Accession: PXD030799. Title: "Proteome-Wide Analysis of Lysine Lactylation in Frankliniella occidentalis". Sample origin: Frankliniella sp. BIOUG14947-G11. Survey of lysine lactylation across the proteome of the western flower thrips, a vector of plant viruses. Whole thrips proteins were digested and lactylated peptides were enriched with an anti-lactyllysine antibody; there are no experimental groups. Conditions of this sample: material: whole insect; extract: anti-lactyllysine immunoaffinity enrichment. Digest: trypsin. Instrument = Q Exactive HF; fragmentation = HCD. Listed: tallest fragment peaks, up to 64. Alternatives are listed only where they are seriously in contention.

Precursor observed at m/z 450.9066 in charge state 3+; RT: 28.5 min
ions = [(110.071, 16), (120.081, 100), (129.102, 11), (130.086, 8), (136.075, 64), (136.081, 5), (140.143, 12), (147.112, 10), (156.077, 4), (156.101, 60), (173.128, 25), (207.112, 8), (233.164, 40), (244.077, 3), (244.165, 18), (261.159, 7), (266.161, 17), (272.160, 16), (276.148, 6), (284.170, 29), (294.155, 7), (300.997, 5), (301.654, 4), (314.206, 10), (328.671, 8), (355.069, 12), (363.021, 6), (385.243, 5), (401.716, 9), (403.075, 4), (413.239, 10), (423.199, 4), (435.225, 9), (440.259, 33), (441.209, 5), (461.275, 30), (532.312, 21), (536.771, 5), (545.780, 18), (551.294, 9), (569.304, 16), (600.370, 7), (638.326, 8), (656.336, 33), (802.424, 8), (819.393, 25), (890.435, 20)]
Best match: FLK[Lactyl]AYSEGVHK [0.90]
Monoisotopic mass: 1349.6980 Da | Precursor error: +0.0 ppm | Matched intensity: 76% | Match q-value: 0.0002 | Stretches of unproven order: F1-L2, G8-V9
Fragment matches:
120.081 immonium F
136.075 immonium Y
233.164 a2
656.336 y6
440.259 y4
461.275 b3
284.170 y2
819.393 y7
532.312 b4
890.435 y8
244.165 internal K[Lactyl]A-CO
545.780 y9(2+)
266.161 y2-H2O
272.160 internal K[Lactyl]A
110.071 immonium H
569.304 y5
129.102 y1-H2O
314.206 internal LK[Lactyl]
147.112 y1
551.294 y5-H2O
435.225 internal K[Lactyl]AY
638.326 y6-H2O
328.671 y6(2+)
130.086 y1-NH3
261.159 b2
294.155 internal GVH
276.148 y5-H2O(2+)
536.771 y9-H2O(2+)
385.243 internal LK[Lactyl]A
423.199 internal EGVH